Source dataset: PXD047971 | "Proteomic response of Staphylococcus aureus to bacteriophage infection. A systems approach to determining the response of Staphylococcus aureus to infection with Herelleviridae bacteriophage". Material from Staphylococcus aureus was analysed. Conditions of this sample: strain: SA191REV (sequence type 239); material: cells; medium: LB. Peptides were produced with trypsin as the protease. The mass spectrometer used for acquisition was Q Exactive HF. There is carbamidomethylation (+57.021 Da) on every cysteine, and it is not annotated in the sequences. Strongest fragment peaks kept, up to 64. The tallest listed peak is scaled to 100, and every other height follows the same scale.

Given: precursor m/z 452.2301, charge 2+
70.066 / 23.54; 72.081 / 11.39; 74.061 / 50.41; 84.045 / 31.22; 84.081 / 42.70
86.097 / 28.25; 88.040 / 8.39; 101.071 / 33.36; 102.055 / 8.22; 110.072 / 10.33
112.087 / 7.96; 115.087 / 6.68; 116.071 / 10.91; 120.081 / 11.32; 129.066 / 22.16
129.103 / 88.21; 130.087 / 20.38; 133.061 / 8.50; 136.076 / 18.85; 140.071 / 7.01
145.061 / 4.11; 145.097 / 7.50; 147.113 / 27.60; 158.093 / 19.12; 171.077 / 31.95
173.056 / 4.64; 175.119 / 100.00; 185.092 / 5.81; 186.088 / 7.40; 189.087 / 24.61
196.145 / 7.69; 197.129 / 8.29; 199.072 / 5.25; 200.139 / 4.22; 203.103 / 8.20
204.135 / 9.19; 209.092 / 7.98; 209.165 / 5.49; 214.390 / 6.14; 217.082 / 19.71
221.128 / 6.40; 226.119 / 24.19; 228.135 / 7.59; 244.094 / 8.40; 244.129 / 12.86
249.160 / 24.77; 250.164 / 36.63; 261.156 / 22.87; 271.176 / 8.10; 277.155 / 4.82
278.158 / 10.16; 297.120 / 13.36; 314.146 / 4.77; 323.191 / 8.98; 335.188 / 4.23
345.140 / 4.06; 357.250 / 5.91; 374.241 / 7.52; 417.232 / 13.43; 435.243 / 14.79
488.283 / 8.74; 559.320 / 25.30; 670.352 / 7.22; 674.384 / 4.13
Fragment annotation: 74.06: a1; 84.05: immonium Q-NH3; 84.08: immonium K-NH3; 86.10: immonium L/I; 88.04: immonium D; 101.07: immonium Q; 129.10: y1-H2O; 130.09: y1-NH3; 147.11: y1; 189.09: a2; 199.07: b2-H2O; 217.08: b2; 244.13: y2-NH3; 261.16: y2; 314.15: int. QAN; 345.14: b3; 374.24: y3; 488.28: y4; 559.32: y5; 670.35: y6-NH3
Hits:
#1 TDQANLNK (almost certain)
Elemental formula: C36H62N12O15
Theoretical neutral mass: 902.4458 Da
Bonds covered: 6 of 7
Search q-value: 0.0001
Protein: Probable CtpA-like serine protease (SAV1420, Q99U67)
Position in protein: 71-78
Observed mass: 902.446 Da